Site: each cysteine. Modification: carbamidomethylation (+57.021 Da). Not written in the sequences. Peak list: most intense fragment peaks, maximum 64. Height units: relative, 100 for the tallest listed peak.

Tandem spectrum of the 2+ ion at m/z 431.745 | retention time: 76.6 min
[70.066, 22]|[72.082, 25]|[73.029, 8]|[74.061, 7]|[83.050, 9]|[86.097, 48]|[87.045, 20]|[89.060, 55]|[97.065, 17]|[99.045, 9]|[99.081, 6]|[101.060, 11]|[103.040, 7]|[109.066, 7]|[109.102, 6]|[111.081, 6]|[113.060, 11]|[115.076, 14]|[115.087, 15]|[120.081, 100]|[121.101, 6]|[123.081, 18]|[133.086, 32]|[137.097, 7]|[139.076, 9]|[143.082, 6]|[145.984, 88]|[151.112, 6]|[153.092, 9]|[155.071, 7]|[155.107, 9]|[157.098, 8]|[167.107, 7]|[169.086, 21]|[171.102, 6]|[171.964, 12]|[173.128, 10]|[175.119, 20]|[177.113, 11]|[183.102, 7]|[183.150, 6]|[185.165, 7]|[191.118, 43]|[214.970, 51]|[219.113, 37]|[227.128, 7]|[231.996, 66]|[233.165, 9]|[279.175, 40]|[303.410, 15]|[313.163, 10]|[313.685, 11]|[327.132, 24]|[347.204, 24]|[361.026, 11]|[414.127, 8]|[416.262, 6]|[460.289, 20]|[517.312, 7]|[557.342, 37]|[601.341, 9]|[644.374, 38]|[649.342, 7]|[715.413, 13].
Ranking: {"FASPIATR": "99%"}
Molecular formula: C39H63N11O11
Calculated monoisotopic mass: 861.4709 Da
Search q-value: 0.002
Protein's organism: Candidatus Nitrospira
Measured neutral mass: 861.475 Da
Residues the ladder does not order: A6-T7
Matched peaks: 70.066: immonium P; 74.061: immonium T; 86.097: immonium L/I; 120.081: immonium F; 175.119: y1; 191.118: a2; 219.113: b2; 279.175: y5 2+; 313.685: y6-H2O 2+; 347.204: y3; 460.289: y4; 557.342: y5; 644.374: y6; 715.413: y7

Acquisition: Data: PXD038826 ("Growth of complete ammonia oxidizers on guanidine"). organism=Candidatus Nitrospira inopinata. Proteins were subjected to digestion with trypsin. Instrument: Q Exactive HF, HCD.